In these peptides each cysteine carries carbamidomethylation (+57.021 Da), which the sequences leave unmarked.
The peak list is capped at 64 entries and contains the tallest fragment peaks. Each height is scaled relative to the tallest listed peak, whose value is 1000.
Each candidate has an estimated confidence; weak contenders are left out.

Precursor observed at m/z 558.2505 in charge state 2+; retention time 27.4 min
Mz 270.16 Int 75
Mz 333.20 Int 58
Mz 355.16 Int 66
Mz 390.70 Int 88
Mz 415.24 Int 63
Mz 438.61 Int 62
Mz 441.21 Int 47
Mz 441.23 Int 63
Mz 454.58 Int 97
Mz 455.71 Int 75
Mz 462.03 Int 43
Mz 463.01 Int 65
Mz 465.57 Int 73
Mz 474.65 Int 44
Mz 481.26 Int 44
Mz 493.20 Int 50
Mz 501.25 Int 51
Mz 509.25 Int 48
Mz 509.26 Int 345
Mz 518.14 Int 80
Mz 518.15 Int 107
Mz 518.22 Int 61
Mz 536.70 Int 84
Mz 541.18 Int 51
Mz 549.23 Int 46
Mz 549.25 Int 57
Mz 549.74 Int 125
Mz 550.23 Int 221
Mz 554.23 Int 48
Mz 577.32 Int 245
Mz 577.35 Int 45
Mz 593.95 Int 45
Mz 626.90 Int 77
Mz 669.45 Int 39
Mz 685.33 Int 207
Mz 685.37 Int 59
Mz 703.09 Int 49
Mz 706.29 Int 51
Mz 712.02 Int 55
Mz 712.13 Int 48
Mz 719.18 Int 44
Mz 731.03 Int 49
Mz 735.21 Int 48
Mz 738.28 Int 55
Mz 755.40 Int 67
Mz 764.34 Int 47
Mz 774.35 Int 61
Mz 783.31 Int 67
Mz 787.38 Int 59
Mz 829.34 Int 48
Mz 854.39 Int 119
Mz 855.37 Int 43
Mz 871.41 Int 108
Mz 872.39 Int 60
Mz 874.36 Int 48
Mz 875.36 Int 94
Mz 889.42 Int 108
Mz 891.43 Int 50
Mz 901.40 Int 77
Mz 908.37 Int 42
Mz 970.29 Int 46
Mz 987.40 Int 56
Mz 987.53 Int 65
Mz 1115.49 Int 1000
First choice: KNES[Phospho]PFWK - 0.99
Modified residues: phosphorylation on S4; Molecular formula: C49H71N12O16P; Monoisotopic mass: 1114.4849 Da; Precursor error: +1.4 ppm; Matched intensity: 44%; Bonds covered: 3 of 7; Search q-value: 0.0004; Protein: Proliferation marker protein Ki-67 (MKI67, P46013); Organism: Homo sapiens; Precursor neutral mass: 1114.486 Da
Peak labels:
y2+	333.20
y4+	577.32
y7+	987.40
b6+	783.31
y7-H3PO4+	889.42
b3-NH3+	355.16
b4-H3PO4+	441.21
b6-H3PO4+	685.33
b7-H3PO4+	871.41
precursor-H3PO4++	509.26
precursor-H2O++	549.25
precursor-NH3++	549.74
precursor+	1115.49

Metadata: Organism of origin: Homo sapiens. Experimental condition: strain: HEK293T; material: cell lysate; extract: TiO2 phosphopeptide enrichment. Digestion protease: trypsin.